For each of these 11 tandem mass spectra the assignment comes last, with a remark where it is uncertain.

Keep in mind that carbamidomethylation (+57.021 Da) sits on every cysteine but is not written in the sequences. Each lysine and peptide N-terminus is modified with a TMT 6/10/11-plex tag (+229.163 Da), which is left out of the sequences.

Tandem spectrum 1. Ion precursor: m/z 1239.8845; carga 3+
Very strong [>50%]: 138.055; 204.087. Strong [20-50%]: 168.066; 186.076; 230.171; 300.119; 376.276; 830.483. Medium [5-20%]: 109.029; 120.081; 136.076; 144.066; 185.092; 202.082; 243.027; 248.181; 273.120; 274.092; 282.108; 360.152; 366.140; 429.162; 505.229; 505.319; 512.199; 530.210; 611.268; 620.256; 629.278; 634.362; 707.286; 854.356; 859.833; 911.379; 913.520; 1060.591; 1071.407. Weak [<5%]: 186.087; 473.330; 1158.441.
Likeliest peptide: no peptide assigned
Observed mass: 3716.632 Da

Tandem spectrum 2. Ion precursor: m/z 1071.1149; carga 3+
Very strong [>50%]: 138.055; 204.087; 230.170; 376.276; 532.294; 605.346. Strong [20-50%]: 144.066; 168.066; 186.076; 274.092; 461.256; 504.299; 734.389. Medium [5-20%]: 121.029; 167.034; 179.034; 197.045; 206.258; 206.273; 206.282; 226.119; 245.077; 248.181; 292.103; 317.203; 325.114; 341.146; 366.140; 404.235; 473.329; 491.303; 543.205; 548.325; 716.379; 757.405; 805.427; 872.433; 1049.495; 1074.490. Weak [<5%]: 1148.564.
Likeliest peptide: no confident match
Observed mass: 3210.323 Da

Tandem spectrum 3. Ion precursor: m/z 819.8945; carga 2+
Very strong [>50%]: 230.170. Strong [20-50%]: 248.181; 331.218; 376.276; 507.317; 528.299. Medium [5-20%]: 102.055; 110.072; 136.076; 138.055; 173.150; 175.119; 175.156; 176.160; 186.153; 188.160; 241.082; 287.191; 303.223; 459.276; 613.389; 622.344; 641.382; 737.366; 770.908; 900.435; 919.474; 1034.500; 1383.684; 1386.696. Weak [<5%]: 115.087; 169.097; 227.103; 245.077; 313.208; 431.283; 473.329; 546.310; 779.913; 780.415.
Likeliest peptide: TQS[Phospho]IYDDMK (confidence 0.99)
Observed mass: 1637.774 Da
Fragment matches:
m/z 230.170: cleaved tag
m/z 507.317: y2
m/z 376.276: y1
m/z 528.299: b3-H3PO4
m/z 331.218: b1
m/z 622.344: y3
m/z 770.908: parent-H3PO4^2
m/z 459.276: b2
m/z 303.223: a1
m/z 1034.500: b7-H3PO4
m/z 136.076: immonium Y
m/z 641.382: b4-H3PO4
m/z 900.435: y5
m/z 919.474: b6-H3PO4
m/z 737.366: y4
m/z 431.283: a2

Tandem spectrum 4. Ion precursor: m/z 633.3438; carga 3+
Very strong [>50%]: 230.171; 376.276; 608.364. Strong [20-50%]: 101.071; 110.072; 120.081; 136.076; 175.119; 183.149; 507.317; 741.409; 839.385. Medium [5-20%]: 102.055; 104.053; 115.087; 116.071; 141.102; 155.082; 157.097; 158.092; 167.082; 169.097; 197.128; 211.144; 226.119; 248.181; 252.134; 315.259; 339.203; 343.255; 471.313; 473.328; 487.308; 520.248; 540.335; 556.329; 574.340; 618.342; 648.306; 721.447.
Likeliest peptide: IQS[Phospho]SGGPLQITMK (confidence 0.70); else IQSS[Phospho]GGPLQITMK (confidence 0.30)
Observed mass: 1897.010 Da
Fragment matches for the first candidate:
m/z 376.276: y1
m/z 230.171: cleaved tag
m/z 608.364: y3
m/z 741.409: b6-H3PO4
m/z 507.317: y2
m/z 101.071: immonium Q
m/z 839.385: b6
m/z 721.447: y4
m/z 339.203: int PLQ
m/z 471.313: b2
m/z 104.053: immonium M
m/z 343.255: b1
m/z 315.259: a1
m/z 540.335: b3-H3PO4

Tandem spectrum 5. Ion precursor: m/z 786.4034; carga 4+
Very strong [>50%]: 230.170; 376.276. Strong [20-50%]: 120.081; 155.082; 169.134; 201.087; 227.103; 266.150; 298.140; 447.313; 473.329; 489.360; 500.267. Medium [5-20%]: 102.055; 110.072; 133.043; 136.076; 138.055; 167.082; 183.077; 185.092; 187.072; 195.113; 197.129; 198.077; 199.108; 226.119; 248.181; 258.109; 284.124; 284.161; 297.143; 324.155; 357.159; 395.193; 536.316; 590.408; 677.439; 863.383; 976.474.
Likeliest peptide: no peptide assigned
Observed mass: 3141.584 Da

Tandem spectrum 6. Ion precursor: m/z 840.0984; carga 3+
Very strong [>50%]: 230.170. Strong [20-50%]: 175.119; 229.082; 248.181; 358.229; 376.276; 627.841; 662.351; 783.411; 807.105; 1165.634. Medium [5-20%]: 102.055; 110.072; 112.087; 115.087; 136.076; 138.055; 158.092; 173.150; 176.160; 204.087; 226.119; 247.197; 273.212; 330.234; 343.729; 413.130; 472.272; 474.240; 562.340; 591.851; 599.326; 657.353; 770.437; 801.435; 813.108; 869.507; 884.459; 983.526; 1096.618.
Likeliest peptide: QNGQLVRNDS[Phospho]LVTPSPQQAR isolated at M+1 (confidence 0.99)
Observed mass: 2517.273 Da (M+1 peak)
Fragment matches:
m/z 230.170: cleaved tag
m/z 807.105: parent-H3PO4^3
m/z 627.841: b9^2
m/z 783.411: y7
m/z 175.119: y1
m/z 662.351: b10-H3PO4^2
m/z 358.229: b1
m/z 1165.634: y11-H3PO4
m/z 884.459: y8
m/z 770.437: b5
m/z 226.119: int PQ
m/z 599.326: y5
m/z 657.353: b4
m/z 158.092: y1-NH3
m/z 869.507: b6
m/z 330.234: a1
m/z 1096.618: y10
m/z 112.087: immonium R-NH3
m/z 983.526: y9
m/z 472.272: b2

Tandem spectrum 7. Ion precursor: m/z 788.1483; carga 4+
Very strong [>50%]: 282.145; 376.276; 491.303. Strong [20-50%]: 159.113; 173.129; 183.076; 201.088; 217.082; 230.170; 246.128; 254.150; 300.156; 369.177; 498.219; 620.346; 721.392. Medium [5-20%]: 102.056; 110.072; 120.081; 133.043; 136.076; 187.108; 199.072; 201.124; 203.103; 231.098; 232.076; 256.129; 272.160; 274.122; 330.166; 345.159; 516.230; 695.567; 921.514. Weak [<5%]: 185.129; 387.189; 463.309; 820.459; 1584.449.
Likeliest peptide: no reliable match
Observed mass: 3148.564 Da

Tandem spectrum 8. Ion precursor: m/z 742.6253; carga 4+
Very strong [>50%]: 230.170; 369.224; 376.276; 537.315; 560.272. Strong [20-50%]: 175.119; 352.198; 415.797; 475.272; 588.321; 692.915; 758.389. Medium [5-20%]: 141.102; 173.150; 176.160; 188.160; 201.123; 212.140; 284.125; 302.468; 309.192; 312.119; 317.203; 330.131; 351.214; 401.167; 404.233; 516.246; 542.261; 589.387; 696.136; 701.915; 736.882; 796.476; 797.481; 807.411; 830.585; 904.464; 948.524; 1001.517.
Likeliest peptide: not identified
Observed mass: 2966.472 Da

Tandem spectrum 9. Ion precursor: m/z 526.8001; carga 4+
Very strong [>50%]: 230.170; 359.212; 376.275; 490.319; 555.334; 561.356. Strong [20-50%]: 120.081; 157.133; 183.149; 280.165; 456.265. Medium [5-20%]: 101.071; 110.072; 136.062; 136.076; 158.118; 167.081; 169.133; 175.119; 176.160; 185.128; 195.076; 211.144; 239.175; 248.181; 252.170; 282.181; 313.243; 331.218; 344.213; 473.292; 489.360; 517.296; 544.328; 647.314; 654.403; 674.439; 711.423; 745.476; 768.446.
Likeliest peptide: EPVVGGTLS[Phospho]PLALANK (confidence 0.75); else EPVVGGT[Phospho]LSPLALANK (confidence 0.20)
Observed mass: 2103.171 Da
Fragment matches for the first candidate:
m/z 555.334: b3
m/z 230.170: cleaved tag
m/z 376.275: y1
m/z 490.319: y2
m/z 561.356: y3
m/z 359.212: b1
m/z 456.265: b2
m/z 157.133: int LA-CO
m/z 183.149: int PL-CO
m/z 654.403: b4
m/z 674.439: y4
m/z 185.128: int LA
m/z 473.292: y2-NH3
m/z 745.476: y5
m/z 211.144: int PL
m/z 768.446: b6
m/z 282.181: int PLA
m/z 544.328: y3-NH3
m/z 331.218: a1
m/z 711.423: b5

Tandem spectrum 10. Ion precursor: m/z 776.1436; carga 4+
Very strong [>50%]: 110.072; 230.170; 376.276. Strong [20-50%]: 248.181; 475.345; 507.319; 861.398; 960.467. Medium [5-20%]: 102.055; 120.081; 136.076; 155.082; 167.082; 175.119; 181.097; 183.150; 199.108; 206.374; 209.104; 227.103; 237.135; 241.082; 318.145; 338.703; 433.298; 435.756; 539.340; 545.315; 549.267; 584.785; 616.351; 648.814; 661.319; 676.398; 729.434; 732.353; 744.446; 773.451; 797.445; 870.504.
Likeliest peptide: MEGGGAEVHAQLPS[Phospho]LEGDLRGPDVK isolated at M+1 (confidence 0.99)
Observed mass: 3100.545 Da (M+1 peak)
Fragment matches:
m/z 110.072: immonium H
m/z 230.170: cleaved tag
m/z 376.276: y1
m/z 861.398: b7
m/z 475.345: y2
m/z 507.319: y7^2
m/z 960.467: b8
m/z 155.082: int GP
m/z 549.267: b9^2
m/z 797.445: y13-H3PO4^2
m/z 102.055: immonium E
m/z 209.104: int HA
m/z 584.785: b10^2
m/z 648.814: b11^2
m/z 744.446: y5
m/z 732.353: b6
m/z 661.319: b5
m/z 237.135: int VH

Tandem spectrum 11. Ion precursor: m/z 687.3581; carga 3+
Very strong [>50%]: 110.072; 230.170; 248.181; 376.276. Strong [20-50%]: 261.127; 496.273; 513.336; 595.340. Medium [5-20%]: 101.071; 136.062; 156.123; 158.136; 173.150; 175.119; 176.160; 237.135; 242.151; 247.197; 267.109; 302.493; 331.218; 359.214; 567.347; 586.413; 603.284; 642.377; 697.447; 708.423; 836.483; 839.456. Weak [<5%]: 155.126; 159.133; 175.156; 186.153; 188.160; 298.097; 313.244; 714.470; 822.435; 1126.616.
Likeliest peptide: EHVLQSSLS[Phospho]QEHK (confidence 0.60); else EHVLQSS[Phospho]LSQEHK (confidence 0.20); else EHVLQS[Phospho]SLSQEHK (confidence 0.20)
Observed mass: 2059.052 Da
Fragment matches for the first candidate:
m/z 230.170: cleaved tag
m/z 376.276: y1
m/z 110.072: immonium H
m/z 595.340: b3
m/z 496.273: b2
m/z 513.336: y2
m/z 359.214: b1
m/z 708.423: b4
m/z 101.071: immonium Q
m/z 836.483: b5
m/z 642.377: y3
m/z 331.218: a1
m/z 839.456: y5-H3PO4
m/z 237.135: int HV
m/z 567.347: a3
m/z 267.109: int EH
m/z 242.151: int LQ
m/z 1126.616: y8-H3PO4

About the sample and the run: Taxonomy: Homo sapiens. Measurements were performed with Q Exactive as the instrument.